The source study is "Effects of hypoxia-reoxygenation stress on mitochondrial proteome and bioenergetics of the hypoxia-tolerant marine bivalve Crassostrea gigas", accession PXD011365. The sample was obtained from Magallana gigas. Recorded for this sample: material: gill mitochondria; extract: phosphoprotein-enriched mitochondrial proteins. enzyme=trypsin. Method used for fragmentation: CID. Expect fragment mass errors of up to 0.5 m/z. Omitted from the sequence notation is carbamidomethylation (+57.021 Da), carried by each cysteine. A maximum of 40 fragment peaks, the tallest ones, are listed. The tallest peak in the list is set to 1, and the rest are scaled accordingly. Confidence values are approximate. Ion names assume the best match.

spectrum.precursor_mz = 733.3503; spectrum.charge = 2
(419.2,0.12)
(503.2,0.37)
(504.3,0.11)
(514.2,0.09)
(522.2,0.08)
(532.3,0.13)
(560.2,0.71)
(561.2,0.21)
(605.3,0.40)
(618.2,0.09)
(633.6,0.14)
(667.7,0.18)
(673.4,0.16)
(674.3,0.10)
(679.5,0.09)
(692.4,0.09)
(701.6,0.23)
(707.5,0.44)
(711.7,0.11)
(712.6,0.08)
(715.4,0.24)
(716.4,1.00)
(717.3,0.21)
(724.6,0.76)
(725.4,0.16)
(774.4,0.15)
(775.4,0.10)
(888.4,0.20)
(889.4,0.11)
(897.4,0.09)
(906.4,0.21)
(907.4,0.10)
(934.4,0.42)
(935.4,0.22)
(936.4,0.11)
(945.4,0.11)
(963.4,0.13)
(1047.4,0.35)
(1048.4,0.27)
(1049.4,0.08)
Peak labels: b4 at 419.2, y4 at 503.2, b5-H2O at 514.2, b5 at 532.3, y5 at 560.2, y5 13C at 561.2, y6 at 673.4, b6 at 692.4, prec-H2O^2 at 724.6, y7 at 774.4, b8-H2O at 888.4, b8-H2O 13C at 889.4, b8 at 906.4, b8 13C at 907.4, y8 at 934.4, y8 13C at 935.4, b9-H2O at 945.4, b9 at 963.4, y9 at 1047.4, y9 13C at 1048.4
Interpretation: M(ox)TGIICTIGPACR (prob. 99%)
Modifications: oxidation on M1
Calculated monoisotopic mass: 1464.6887 Da
Error: -1.8 ppm
Matched intensity: 55%
Backbone bonds with an ion: 6 of 12
Precursor neutral mass: 1464.686 Da
Order not shown by the fragments: M1-I4, P10-R13